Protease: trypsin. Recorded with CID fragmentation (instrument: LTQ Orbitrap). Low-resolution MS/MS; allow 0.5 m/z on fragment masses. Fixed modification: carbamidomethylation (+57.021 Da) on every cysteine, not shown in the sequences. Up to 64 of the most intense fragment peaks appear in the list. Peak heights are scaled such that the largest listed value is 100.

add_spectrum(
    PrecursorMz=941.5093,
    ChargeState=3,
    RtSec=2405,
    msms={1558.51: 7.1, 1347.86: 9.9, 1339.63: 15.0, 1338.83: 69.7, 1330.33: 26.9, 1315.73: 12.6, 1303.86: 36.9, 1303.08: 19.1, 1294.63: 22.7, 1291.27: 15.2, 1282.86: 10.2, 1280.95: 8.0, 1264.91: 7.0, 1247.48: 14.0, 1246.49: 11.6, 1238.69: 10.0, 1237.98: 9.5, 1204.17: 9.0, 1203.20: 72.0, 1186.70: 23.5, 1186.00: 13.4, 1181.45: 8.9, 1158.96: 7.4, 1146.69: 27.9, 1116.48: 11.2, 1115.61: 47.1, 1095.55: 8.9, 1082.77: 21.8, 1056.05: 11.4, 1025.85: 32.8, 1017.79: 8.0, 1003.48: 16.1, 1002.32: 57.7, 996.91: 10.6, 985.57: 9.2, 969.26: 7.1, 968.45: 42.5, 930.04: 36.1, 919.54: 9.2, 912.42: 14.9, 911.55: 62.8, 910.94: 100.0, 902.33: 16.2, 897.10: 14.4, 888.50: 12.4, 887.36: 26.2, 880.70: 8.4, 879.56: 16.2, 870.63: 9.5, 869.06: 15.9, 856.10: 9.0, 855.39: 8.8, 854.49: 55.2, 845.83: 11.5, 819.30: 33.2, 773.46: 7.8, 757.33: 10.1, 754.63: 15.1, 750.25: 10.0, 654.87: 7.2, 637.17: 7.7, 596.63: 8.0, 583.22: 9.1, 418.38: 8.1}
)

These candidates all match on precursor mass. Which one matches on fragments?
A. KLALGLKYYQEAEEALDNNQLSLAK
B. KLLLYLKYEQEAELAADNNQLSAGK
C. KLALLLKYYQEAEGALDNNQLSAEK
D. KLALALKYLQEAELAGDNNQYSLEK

KLALGLKYYQEAEEALDNNQLSLAK, listed as A.

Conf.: confident
Identified fragments:
418.38: y4
773.46: y7
1002.32: y9
1115.61: y10
1186.70: y11
1315.73: y12
1291.27: y23++
1347.86: y24++
654.87: b11++
754.63: b13++
819.30: b14++
854.49: b15++
910.94: b16++
1025.85: b18++
1082.77: b19++
1146.69: b20++
1203.20: b21++
1303.08: b23++
1338.83: b24++
887.36: y8 or b8
968.45: y17++ or b17++
1246.49: b22++ or y22-H2O++
1003.48: y9 M+1
1116.48: y10 M+1